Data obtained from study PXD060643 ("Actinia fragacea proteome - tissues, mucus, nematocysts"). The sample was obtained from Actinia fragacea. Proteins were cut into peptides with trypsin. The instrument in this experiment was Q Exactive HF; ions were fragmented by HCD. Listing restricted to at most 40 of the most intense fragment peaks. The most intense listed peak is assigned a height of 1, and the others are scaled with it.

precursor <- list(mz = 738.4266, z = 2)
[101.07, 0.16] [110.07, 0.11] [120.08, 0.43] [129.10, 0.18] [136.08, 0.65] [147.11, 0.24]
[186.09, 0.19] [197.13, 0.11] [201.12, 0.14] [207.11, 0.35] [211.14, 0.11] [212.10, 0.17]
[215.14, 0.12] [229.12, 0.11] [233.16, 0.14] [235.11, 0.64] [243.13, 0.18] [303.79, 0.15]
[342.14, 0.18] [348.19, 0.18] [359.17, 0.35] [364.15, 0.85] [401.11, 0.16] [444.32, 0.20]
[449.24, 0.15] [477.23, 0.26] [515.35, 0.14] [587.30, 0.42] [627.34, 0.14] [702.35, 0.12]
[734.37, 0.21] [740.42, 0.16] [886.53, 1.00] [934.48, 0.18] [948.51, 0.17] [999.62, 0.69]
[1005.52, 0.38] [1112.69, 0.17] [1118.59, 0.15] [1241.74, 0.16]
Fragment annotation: 886.53 -> y9, 364.15 -> b3, 999.62 -> y10, 136.08 -> imm Y, 235.11 -> b2, 207.11 -> a2, 477.23 -> b4, 147.11 -> y1, 734.37 -> b7, 444.32 -> y4, 129.10 -> y1-H2O, 243.13 -> internal EI, 1112.69 -> y11, 1241.74 -> y12, 449.24 -> a4, 515.35 -> y5, 215.14 -> internal EI-CO
Candidate: YAEILGSNIAALLK (prob. 0.99)
Calculated mass: 1474.8395 Da
Explained intensity: 58%
Bond coverage: 8 of 13
Protein: Sorting nexin-4-like (LOC116301336, A0A6P8II71)
Position in protein: 190-203
Order taken from the database: Y1-A2, G6-S7, N8-I9, A11-L13